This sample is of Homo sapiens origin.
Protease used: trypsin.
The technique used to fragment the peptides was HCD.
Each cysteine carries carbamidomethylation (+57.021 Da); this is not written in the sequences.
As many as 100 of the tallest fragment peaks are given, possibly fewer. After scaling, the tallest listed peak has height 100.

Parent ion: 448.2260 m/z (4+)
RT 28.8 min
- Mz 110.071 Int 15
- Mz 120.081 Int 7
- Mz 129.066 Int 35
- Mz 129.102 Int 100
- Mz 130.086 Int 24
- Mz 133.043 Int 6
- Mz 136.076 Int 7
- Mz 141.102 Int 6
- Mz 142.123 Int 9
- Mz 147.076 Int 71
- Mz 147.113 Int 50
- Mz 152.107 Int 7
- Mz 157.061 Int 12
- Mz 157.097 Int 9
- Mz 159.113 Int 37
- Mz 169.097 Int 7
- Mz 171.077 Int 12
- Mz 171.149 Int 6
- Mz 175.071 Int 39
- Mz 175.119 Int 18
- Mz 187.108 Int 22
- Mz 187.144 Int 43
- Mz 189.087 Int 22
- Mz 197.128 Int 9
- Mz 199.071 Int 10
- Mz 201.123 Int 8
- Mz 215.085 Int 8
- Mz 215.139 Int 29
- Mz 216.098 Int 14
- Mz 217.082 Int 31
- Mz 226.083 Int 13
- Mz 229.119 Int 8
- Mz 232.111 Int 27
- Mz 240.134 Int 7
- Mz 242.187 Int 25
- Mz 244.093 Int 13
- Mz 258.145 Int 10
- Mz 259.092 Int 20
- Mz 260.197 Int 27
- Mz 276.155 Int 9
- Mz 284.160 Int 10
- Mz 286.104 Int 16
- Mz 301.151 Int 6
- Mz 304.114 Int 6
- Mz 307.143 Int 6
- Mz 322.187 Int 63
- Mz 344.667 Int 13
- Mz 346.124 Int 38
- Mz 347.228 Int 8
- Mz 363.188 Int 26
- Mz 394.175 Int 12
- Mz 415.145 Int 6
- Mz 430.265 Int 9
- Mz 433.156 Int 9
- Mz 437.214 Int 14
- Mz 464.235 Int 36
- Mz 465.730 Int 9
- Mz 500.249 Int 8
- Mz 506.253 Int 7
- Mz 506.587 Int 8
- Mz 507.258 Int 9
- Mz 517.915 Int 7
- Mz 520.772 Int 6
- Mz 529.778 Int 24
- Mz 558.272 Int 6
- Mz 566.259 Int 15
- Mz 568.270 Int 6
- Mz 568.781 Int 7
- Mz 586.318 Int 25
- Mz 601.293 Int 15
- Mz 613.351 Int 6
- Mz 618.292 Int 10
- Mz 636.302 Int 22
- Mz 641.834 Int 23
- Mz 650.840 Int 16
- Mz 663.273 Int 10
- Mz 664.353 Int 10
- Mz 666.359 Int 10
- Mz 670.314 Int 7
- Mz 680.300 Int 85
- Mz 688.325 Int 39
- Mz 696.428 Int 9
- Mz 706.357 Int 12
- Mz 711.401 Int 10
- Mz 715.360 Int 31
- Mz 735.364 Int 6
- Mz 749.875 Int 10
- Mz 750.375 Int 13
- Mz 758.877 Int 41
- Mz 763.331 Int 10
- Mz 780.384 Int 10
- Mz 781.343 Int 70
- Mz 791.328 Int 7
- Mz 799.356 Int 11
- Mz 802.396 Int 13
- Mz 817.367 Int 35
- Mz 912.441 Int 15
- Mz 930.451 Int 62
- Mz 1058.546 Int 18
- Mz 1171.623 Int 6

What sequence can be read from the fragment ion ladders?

Precursor m/z = 448.2260, charge = 4+, neutral mass = 1788.875 Da.

In the y series, reading runs from the C-terminus and begins at water plus a proton (19.018):
y1 147.113: +128.095 = K
y2 276.155: +129.042 = E
y3 363.188: +87.033 = S
y4 464.235: +101.047 = T
y5 601.293: +137.058 = H
y6 688.325: +87.032 = S
y7 817.367: +129.042 = E
y8 930.451: +113.084 = L/I
y9 1058.546: +128.095 = K
y10 1171.623: +113.077 = L/I
From the last y ion to the whole peptide (MH+): 618.26 = a gap, left open

Reading, N- to C-terminus: <gap 618.26>LKLESHTSEK (unresolved stretches are given as masses). Each L may be isoleucine.

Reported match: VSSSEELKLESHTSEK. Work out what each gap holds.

VSSSEE accounts for the 618.26 gap (calc. 618.250).
Its calculated mass is 1788.874 Da, and the precursor gives 1788.875.

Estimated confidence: almost certain, 99%
Peak annotations: y1-H2O 129.10, y8 930.45, y1 147.11, y13++ 758.88, y6 688.33, int(SEE) 346.12, a2 159.11, y4 464.24, y7 817.37, y12++ 715.36, y3 363.19, y10++ 586.32, y9++ 529.78, y1-NH3 130.09, y11-H2O++ 641.83, b2 187.11, y9 1058.55, int(SSE-H2O) 286.10, y11++ 650.84, y5 601.29, y8-H2O 912.44, immonium H 110.07, y14++ 802.40, y6++ 344.67, y13-H2O++ M+1 750.38, y12-H2O++ 706.36, y7-H2O 799.36, y13-H2O++ 749.88, y2-H2O 258.15, int(SSEE) 433.16, y8++ 465.73, y2 276.16, y13+++ M+1 506.59, b2-H2O 169.10, y6-H2O 670.31, y13+++ 506.25, int(SSE) 304.11, y9-H2O++ 520.77, y10 1171.62, y5++ 301.15